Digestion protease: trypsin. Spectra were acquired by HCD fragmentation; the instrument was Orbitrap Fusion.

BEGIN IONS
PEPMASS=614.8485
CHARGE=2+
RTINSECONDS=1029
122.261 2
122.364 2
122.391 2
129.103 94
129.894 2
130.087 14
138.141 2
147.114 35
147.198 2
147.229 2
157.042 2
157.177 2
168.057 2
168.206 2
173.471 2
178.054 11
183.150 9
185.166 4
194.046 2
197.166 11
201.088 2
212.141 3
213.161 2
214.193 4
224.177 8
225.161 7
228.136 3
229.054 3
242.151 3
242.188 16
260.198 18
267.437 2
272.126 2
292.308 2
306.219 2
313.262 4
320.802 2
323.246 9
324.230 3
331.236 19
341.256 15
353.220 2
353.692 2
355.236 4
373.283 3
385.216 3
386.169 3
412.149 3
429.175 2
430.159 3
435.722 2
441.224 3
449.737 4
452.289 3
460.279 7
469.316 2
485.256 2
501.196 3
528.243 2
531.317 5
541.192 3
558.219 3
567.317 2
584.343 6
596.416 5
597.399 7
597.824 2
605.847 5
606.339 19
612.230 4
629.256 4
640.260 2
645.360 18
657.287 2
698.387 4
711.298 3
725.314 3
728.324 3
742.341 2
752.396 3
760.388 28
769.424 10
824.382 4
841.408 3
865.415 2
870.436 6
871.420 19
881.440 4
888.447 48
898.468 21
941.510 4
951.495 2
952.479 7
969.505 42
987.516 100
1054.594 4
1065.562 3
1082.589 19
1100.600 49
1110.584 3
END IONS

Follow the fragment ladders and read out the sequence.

The uncharged mass of the precursor at m/z 614.8485 (2+) is 1227.682 Da.

Take water plus a proton (19.018) as the start and read the y series from the C-terminus:
y1 147.114: +128.096 = K
y2 260.198: +113.084 = L/I
y3 331.236: +71.038 = A
y4 460.279: +129.043 = E
y5 531.317: +71.038 = A
y6 645.360: +114.043 = N
y7 760.388: +115.028 = D
y8 888.447: +128.059 = Q
y9 987.516: +99.069 = V
y10 1100.600: +113.084 = L/I
Gap between the last y ion and the whole peptide (MH+): 128.09 = K

b ladder, starting at 1.007 for a proton, read from the N-terminus:
b2 242.188: +241.181 = a gap, perhaps K + L/I
b3 341.256: +99.068 = V
b4 469.316: +128.060 = Q
b5 584.343: +115.027 = D
b6 698.387: +114.044 = N
b7 769.424: +71.037 = A
b8 898.468: +129.044 = E
b9 969.505: +71.037 = A
b10 1082.589: +113.084 = L/I
The gap from the last b ion to the whole peptide (MH+, less water) is 128.09, which corresponds to K

Sequence matched: KLVQDNAEALK (theoretical mass 1227.682 Da). Caveat: nothing in these steps tells L from I.

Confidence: 99%
Matched peaks: y1-H2O 129.103 | y1-NH3 130.087 | y1 147.114 | int. LV-CO 185.166 | int. AE 201.088 | int. LV 213.161 | a2 214.193 | b2-H2O 224.177 | b2-NH3 225.161 | int. VQ 228.136 | b2 242.188 | y2 260.198 | int. AEA 272.126 | a3 313.262 | b3-H2O 323.246 | b3-NH3 324.230 | y3 331.236 | b3 341.256 | b7²⁺ 385.216 | int. NAEA 386.169 | int. QDNA 429.175 | int. DNAE 430.159 | y8-H2O²⁺ 435.722 | b8-NH3²⁺ 441.224 | b8²⁺ 449.737 | b4-NH3 452.289 | y4 460.279 | b4 469.316 | b9²⁺ 485.256 | y5 531.317 | b5-NH3 567.317 | b5 584.343 | parent-H2O²⁺ 605.847 | parent-NH3²⁺ 606.339 | y6 645.360 | b6 698.387 | b7-NH3 752.396 | y7 760.388 | b7 769.424 | y8-H2O 870.436 | y8-NH3 871.420 | b8-NH3 881.440 | y8 888.447 | b8 898.468 | a9 941.510 | b9-H2O 951.495 | b9-NH3 952.479 | b9 969.505 | y9 987.516 | a10 1054.594 | b10-NH3 1065.562 | b10 1082.589 | y10 1100.600